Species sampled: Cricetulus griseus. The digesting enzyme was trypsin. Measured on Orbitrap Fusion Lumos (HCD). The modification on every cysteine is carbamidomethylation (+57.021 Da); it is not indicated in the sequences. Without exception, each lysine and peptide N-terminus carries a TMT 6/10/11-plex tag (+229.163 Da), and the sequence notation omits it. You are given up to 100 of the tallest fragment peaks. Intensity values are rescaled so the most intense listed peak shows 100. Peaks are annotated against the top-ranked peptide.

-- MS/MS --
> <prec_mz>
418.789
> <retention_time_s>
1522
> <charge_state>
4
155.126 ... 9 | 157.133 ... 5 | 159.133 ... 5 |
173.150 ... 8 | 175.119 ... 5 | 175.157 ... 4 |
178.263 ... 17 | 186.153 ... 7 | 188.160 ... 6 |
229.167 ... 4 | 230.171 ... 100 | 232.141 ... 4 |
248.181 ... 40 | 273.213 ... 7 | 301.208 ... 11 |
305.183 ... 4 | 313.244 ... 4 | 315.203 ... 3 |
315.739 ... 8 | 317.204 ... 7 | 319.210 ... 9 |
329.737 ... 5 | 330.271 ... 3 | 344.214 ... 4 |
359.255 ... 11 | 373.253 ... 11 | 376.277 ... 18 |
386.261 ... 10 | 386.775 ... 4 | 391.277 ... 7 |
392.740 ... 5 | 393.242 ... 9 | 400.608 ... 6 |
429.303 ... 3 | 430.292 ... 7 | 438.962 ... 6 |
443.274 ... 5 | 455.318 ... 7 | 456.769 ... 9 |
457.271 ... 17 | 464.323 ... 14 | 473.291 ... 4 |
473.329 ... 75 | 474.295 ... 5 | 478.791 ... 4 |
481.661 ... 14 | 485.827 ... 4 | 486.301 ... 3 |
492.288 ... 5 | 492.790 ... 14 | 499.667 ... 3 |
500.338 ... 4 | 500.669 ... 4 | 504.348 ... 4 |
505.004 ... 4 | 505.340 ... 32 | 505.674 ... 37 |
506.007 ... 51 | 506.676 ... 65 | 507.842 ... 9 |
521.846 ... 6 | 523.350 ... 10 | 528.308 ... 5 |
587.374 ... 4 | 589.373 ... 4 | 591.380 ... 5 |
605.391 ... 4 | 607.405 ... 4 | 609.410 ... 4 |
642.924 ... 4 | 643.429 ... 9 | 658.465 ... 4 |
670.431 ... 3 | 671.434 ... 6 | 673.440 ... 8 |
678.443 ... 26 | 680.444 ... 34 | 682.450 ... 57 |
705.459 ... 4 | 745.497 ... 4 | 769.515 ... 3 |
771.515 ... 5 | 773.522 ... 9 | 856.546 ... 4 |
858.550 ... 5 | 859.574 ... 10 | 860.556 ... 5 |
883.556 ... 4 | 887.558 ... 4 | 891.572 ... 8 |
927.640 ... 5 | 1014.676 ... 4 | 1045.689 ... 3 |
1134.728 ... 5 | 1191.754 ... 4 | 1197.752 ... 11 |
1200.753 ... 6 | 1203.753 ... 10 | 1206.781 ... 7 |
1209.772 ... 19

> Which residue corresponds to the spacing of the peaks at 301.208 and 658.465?
Gap 357.257: lysine (K) with a TMT 6/10/11-plex tag, residue mass 357.258.

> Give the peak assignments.
376.277 = y1, 473.329 = y2, 927.640 = y4, 464.323 = y4²⁺, 1014.676 = y5, 507.842 = y5²⁺, 301.208 = b1, 658.465 = b2, 329.737 = b2²⁺, 745.497 = b3, 373.253 = b3²⁺, 400.608 = b5³⁺, 455.318 = y2-H2O, 273.213 = a1, 230.171 = whole tag

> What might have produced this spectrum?
1. AKSPKPK - 98%

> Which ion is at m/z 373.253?
The identity of the m/z 373.253 peak is b3²⁺: the first 3 residues (AKS), charge 2+.

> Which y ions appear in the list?
y1, y2, y4 and y5.